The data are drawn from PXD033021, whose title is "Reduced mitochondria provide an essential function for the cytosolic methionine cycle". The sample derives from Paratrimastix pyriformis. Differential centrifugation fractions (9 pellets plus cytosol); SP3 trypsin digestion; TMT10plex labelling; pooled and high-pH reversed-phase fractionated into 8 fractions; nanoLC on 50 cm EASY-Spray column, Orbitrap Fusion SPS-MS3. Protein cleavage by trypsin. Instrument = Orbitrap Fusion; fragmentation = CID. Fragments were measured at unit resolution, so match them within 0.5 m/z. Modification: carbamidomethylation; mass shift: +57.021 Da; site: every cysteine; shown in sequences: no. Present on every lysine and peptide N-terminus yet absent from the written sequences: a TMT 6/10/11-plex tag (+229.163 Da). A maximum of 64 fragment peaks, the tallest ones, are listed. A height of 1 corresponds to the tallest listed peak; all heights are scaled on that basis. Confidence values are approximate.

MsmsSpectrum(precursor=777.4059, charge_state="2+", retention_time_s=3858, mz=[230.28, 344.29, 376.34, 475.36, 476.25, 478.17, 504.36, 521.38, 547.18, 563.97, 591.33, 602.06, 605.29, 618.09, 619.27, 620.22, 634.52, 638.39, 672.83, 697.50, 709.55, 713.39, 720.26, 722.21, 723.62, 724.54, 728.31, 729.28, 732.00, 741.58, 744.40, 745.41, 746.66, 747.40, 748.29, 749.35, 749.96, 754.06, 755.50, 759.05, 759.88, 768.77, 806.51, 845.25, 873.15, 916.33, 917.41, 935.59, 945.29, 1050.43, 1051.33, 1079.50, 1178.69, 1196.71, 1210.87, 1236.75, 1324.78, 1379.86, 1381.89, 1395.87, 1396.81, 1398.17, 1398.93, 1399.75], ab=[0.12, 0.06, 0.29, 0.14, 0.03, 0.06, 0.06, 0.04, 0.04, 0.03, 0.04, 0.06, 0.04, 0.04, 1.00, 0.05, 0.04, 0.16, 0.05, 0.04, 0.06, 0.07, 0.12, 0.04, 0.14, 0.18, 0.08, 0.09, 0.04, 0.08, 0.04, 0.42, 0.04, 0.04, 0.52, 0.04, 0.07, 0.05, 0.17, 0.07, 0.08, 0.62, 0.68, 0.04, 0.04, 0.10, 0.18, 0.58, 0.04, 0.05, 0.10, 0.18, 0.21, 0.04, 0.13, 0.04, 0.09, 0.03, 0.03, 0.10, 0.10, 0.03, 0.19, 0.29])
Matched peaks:
b1: 344.29
y1: 376.34
y2: 475.36
b2: 504.36
a3: 591.33
b3: 619.27
b3 M+1: 620.22
y3: 638.39
y4: 709.55
a4: 720.26
b4: 748.29
b4 M+1: 749.35
parent-18^2: 768.77
y5: 806.51
b5: 845.25
b6: 916.33
y6: 935.59
b7: 1079.50
b8: 1178.69
Sequence: NCDEPAYVK
Posterior probability: 0.99
Modifications: only the fixed ones
Elemental formula: C62[13C]8H110N14[15N]2O21S
Precursor error: +0.7 ppm
Matched intensity: 57%
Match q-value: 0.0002
From protein: 40S ribosomal protein S12 (PAPYR_5805, A0ABQ8UL29)
Protein's organism: Paratrimastix pyriformis
Order taken from the database: none